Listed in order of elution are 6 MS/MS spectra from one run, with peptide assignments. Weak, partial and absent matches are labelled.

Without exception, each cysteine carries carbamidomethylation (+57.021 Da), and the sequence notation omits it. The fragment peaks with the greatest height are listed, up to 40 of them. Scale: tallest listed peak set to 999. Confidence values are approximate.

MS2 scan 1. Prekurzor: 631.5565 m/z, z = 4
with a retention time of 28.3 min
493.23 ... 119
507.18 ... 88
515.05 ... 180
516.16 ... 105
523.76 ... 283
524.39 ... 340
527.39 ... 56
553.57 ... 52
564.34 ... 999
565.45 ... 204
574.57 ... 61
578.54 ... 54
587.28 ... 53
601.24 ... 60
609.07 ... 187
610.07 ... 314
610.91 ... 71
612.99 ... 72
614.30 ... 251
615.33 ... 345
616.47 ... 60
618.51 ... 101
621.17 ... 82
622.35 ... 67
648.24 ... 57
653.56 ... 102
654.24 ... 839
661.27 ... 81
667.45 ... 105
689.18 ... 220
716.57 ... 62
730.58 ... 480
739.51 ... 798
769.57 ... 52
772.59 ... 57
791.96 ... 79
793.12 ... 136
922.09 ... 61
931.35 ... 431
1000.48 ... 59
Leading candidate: SIEMHHEQLAEATPGDNVGFNVK [90%]
Ions assigned: y4 = 507.18, y5 = 564.34, y10²⁺ = 523.76, y11²⁺ = 574.57, y12²⁺ = 610.07, b11²⁺ = 653.56, b12²⁺ = 689.18, b13²⁺ = 739.51, b13³⁺ = 493.23, b17²⁺ = 931.35, b17³⁺ = 621.17, b18³⁺ = 654.24, b22³⁺ = 793.12, b13-H2O²⁺ = 730.58, y5+i = 565.45

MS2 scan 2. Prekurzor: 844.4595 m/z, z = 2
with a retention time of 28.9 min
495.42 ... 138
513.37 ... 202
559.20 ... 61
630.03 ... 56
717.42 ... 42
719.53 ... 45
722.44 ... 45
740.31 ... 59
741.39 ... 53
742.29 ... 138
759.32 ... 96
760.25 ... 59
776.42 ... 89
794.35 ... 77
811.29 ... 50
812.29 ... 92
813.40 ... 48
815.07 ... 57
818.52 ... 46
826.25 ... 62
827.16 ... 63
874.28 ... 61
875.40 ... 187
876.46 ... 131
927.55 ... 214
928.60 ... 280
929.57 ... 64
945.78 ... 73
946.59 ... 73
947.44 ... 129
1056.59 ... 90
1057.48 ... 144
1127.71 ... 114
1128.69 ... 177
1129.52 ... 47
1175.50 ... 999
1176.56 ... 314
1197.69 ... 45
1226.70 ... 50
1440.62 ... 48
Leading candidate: GKLTIPAMNVNDSVTK [60%] or anything else [40%]
Ions assigned: y11 = 1175.50, b5 = 513.37, b8 = 812.29, b14 = 1440.62, b8-H2O = 794.35, a12 = 1226.70, b5-H2O or y9-H2O²⁺ = 495.42, b8+i = 813.40, y11+i = 1176.56

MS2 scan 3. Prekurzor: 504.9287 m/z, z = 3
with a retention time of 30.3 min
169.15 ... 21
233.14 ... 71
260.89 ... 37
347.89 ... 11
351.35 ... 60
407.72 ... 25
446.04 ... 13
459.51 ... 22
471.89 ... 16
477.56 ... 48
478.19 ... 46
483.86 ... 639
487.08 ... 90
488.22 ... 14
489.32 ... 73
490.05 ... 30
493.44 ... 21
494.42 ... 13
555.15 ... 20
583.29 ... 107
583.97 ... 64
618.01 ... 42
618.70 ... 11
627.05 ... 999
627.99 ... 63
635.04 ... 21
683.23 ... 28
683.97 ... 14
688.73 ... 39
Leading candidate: M(ox)ISGMYLGEIARR [99%]
Ions assigned: y6²⁺ = 351.35, y7²⁺ = 407.72, y8²⁺ = 489.32, y9²⁺ = 555.15, y10²⁺ = 583.29, y11²⁺ = 627.05, a2 = 233.14

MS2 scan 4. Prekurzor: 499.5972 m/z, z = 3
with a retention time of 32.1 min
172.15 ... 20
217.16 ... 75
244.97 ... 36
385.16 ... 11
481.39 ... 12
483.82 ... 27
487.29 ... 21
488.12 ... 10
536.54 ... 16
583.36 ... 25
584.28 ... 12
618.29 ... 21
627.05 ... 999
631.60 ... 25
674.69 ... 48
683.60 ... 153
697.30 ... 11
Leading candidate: MISGMYLGEIARR [90%]
Ions assigned: y10²⁺ = 583.36, y11²⁺ = 627.05, y12²⁺ = 683.60, b2 = 244.97, a2 = 217.16

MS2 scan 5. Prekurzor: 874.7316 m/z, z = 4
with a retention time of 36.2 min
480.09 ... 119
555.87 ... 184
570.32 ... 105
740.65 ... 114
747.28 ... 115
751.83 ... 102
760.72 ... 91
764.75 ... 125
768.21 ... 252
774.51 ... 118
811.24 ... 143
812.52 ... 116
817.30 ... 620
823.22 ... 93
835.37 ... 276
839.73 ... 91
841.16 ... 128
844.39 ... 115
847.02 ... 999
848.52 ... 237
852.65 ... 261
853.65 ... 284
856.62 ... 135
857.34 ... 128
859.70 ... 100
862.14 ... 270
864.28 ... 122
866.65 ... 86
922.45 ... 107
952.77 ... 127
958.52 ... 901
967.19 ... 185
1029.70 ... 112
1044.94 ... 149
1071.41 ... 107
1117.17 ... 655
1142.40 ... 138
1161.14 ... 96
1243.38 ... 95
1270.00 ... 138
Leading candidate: IGGIGTVPVGRVETGVMKPGDVVTFAPANVTTEVK [60%] or anything else [40%]
Ions assigned: y9 = 958.52, y10 = 1029.70, y28³⁺ = 967.19, b17²⁺ = 812.52, b23³⁺ = 740.65, b24²⁺ = 1161.14, b26²⁺ = 1270.00, b26³⁺ = 847.02, y8-NH3 = 844.39, b25-H2O³⁺ = 817.30, a7 = 570.32

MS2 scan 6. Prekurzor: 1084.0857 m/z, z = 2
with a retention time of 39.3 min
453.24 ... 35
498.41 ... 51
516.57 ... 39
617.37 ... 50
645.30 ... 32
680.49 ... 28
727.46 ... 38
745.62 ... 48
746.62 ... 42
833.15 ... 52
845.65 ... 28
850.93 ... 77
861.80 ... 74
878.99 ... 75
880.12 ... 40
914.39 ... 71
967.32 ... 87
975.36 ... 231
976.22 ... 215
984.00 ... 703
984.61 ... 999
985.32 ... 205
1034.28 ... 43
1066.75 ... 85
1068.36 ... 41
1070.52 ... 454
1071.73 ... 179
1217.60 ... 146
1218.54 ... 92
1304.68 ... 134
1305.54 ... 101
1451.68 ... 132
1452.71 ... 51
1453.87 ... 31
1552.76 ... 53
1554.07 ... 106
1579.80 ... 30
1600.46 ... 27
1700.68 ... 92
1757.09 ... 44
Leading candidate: TVPLGFTFSFPVEQTKVNR [99%]
Ions assigned: y5 = 617.37, y9 = 1070.52, y10 = 1217.60, y11 = 1304.68, y12 = 1451.68, y13 = 1552.76, y14²⁺ = 850.93, y15²⁺ = 878.99, y17²⁺ = 984.00, y4-H2O = 498.41, y6-H2O = 727.46, y10+i = 1218.54, y11+i = 1305.54, y12+i = 1452.71

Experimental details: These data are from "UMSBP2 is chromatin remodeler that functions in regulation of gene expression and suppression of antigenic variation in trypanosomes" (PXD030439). The sample material stems from Trypanosoma brucei. The study examines whether the Trypanosoma brucei zinc-finger protein UMSBP2 acts as a chromatin remodeler. Proteins binding UMSBP2 were captured from cell lysate on an affinity column carrying UMSBP2, eluted with high salt, separated by SDS-PAGE, and gel bands were identified by LC-MS/MS. Sample details: material: cell lysate; treatment: affinity pull-down with TbUMSBP2 bait; extract: high-salt eluate, SDS-PAGE gel band, tryptic digest. For digestion, trypsin was used. Note that the data were acquired on LTQ Orbitrap with CID fragmentation. MS2 resolution: low (0.5 m/z tolerance).